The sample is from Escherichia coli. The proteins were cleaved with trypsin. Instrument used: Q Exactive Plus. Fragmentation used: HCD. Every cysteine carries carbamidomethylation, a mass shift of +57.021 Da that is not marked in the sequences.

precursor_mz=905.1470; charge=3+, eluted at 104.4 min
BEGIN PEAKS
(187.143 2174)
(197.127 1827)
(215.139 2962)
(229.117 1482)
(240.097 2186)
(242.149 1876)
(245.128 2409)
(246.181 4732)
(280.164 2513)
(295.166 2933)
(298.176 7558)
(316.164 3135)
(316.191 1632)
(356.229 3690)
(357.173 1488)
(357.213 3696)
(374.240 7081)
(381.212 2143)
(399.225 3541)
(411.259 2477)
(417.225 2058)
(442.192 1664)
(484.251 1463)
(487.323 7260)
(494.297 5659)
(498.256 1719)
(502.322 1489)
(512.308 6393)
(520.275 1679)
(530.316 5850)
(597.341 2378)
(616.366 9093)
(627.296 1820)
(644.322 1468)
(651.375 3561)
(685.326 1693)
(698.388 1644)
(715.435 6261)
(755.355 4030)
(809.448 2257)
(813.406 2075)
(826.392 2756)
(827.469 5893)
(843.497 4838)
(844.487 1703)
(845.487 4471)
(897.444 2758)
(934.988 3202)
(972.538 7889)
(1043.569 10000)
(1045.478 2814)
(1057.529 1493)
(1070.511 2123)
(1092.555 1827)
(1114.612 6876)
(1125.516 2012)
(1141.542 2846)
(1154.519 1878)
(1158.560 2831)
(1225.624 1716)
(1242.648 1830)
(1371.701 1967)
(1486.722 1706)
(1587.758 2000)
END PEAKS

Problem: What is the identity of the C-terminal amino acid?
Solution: Lysine, i.e. K.

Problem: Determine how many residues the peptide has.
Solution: A total of 25 residues.

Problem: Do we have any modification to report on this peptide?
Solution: No, none to report.

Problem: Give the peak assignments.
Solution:
246.181 y2+
374.240 y3+
487.323 y4+
616.366 y5+
715.435 y6+
843.497 y7+
972.538 y8+
1043.569 y9+
1114.612 y10+
1242.648 y11+
1371.701 y12+
1486.722 y13+
1587.758 y14+
934.988 y17++
1092.555 y20++
215.139 b2+
316.191 b3+
530.316 b5+
845.487 b8+
356.229 y3-H2O+
357.213 y3-NH3+
1225.624 y11-NH3+
197.127 b2-H2O+
298.176 b3-H2O+
411.259 b4-H2O+
512.308 b5-H2O+
827.469 b8-H2O+
187.143 a2+
502.322 a5+
229.117 int VE
242.149 int IQ
245.128 int PF
316.164 int PFA
498.256 int PALTD
597.341 int PFAPAL
627.296 int PALTDE

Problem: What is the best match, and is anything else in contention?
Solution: LTTLTPFAPALTDEQAAEQVEIQVK
P(correct): 99%
Likely interfering peptide: TPGGEVEFEVIKVEYL, 2+, precursor 904.97. Ions: y2+ 295.166, b5+ 442.192, y5+ 651.375, b10+ 1045.478, b11+ 1158.560